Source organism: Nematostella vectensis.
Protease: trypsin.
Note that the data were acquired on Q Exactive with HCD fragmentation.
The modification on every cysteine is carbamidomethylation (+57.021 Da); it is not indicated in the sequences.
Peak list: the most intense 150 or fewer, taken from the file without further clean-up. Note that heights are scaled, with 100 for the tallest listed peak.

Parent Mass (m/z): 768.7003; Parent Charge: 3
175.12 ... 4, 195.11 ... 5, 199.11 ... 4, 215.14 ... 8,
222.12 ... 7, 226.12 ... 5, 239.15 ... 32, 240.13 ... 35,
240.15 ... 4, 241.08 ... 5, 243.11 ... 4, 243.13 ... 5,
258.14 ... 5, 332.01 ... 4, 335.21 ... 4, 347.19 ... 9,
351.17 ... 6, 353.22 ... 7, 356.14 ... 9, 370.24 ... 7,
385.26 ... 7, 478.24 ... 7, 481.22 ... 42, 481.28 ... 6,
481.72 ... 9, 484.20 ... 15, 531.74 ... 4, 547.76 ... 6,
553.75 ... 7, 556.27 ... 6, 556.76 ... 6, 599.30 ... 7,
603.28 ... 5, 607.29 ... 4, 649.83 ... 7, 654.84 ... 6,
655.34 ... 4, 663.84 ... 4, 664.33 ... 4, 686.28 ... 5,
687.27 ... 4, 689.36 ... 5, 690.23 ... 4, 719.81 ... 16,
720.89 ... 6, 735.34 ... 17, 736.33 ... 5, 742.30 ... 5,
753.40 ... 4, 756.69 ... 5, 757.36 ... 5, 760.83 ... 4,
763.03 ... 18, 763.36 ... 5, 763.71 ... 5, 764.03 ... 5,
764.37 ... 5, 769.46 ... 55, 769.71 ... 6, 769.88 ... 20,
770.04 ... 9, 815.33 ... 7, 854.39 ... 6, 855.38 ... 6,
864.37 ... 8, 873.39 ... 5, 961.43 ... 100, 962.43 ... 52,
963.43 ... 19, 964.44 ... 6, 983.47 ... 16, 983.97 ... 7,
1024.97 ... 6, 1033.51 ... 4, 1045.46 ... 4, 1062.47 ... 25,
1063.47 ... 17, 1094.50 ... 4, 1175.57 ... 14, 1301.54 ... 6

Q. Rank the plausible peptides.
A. QKLEEEDKELTPEEQMAEK - confident

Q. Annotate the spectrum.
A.
mz,ion
347.19,y3+
478.24,y4+
735.34,y6+
864.37,y7+
961.43,y8+
481.22,y8++
1062.47,y9+
531.74,y9++
1175.57,y10+
370.24,b3+
757.36,b6+
258.14,y2-H2O+
1045.46,y9-NH3+
239.15,b2-H2O+
240.13,b2-NH3+
353.22,b3-NH3+
481.28,b4-H2O+
854.39,b7-H2O+
855.38,b7-NH3+
983.47,b8-NH3+
556.27,b9-H2O++
556.76,b9-NH3++
763.03,prec-NH3+++
199.11,int(TP)
215.14,int(LT)
243.13,int(LE)
356.14,int(PEE)
484.20,int(PEEQ)
686.28,int(PEEQMA)
240.15,b2-H2O+ isotope
481.72,y8++ isotope
763.36,prec-NH3+++ isotope
962.43,y8+ isotope
963.43,y8+ 2nd isotope
1063.47,y9+ isotope

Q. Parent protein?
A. Eukaryotic translation initiation factor 3 subunit J (v1g240395, A7RSH7), residues 86 to 104.

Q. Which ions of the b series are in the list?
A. b3 and b6.

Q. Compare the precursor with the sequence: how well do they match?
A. Using the theoretical m/z of 768.7019, one obtains an error of -2.1 ppm.